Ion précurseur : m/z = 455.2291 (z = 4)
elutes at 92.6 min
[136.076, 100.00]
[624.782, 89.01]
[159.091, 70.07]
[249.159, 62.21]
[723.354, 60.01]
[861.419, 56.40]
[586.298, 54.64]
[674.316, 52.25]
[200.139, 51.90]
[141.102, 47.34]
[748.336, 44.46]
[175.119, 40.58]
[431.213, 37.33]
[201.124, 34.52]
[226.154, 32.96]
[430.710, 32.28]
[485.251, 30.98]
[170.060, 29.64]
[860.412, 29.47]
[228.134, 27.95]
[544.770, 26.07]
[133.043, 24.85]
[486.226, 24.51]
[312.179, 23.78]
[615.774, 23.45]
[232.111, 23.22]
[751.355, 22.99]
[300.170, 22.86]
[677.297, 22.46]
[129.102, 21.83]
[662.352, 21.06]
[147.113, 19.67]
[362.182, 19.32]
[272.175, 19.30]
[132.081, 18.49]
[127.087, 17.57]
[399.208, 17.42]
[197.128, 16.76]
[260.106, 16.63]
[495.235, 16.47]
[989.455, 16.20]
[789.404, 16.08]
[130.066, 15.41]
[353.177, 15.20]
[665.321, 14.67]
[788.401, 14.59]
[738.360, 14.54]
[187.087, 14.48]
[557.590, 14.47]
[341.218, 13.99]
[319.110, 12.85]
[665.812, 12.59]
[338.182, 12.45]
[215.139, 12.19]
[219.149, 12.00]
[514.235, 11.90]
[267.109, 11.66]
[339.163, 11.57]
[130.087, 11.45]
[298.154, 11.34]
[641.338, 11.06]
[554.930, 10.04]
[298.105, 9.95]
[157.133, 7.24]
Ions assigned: 175.119 = y1 +R, 338.182 = y2 +Y, 485.251 = y3 +F, 586.298 = y4 +T, 723.354 = y5 +H, 362.182 = y5²⁺, 860.412 = y6 +H, 430.710 = y6²⁺, 989.455 = y7 +E, 495.235 = y7²⁺, 544.770 = y8²⁺ +V, 624.782 = y9²⁺ +C[+57.0215], 674.316 = y10²⁺ +V, 738.360 = y11²⁺ +K, 353.177 = y5-H2O²⁺, 486.226 = y7-H2O²⁺, 615.774 = y9-H2O²⁺, 665.321 = y10-H2O²⁺, 665.812 = y10-NH3²⁺, 129.102 = a1, 232.111 = int VC[+57.0215]-CO, 260.106 = int VC[+57.0215], 267.109 = int EH, 133.043 = immonium C(cam), 136.076 = immonium Y, 159.091 = immonium W
Candidate sequences:
1) [+43.0058]-LWKVC[+57.0215]VEHHTFYR | almost certain
PTMs: carbamylation on the N-terminus and carbamidomethylation on C5
Chemical formula: C84H120N24O20S
Error: +2.3 ppm
Cleavages seen: 11 of 12
Order taken from the database: L1-W2

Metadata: The sample was taken from Homo sapiens. The sample: strain: LoVo. The enzyme used for digestion was trypsin. Fragmentation | HCD.